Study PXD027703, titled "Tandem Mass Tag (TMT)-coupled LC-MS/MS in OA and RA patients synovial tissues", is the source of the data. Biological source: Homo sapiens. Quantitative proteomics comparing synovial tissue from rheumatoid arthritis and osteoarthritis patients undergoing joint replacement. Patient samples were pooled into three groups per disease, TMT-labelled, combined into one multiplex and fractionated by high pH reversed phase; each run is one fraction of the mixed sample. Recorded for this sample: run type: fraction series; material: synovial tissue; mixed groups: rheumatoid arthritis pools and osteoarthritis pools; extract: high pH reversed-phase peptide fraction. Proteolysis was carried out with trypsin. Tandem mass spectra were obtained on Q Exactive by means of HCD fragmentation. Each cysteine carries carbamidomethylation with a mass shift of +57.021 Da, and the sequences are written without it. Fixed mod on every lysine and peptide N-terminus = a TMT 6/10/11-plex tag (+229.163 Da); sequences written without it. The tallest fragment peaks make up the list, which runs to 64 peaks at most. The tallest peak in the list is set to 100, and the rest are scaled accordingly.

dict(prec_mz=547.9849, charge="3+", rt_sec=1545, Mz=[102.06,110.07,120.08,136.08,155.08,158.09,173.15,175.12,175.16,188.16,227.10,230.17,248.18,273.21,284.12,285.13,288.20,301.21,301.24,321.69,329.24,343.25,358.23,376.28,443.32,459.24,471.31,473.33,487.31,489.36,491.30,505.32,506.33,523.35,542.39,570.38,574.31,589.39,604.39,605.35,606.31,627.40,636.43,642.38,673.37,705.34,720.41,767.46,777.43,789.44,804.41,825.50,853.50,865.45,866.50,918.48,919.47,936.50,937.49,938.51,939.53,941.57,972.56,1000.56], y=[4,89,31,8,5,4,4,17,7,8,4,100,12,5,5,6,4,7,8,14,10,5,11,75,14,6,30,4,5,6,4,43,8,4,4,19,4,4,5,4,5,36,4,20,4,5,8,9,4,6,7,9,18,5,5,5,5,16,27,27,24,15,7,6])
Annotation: y1 = 376.28; y2 = 505.32; y3 = 642.38; y3 2+ = 321.69; y5 = 918.48; b1 = 301.21; b2 = 358.23; b3 = 471.31; b4 = 570.38; b5 = 627.40; b7 = 853.50; b8 = 1000.56; y2-H2O = 487.31; a1 = 273.21; a3 = 443.32; a4 = 542.39; a7 = 825.50; internal GP = 155.08; internal PE = 227.10; internal GPE = 284.12; internal FH = 285.13; Imm-E = 102.06; Imm-H = 110.07; Imm-F = 120.08; tag ion = 230.17
Best candidate: AGLVGPEFHEK
Estimated probability: 0.99
Lower-ranked matches: none
Modified residues: only the fixed ones
Formula: C70[13C]8H122N16[15N]2O20
Precursor error: +2.2 ppm
Explained intensity: 64%
Backbone bonds with an ion: 10 of 10
From protein: Plectin (PLEC, Q15149)
Taxon: Homo sapiens
Residues whose order the peaks leave open: none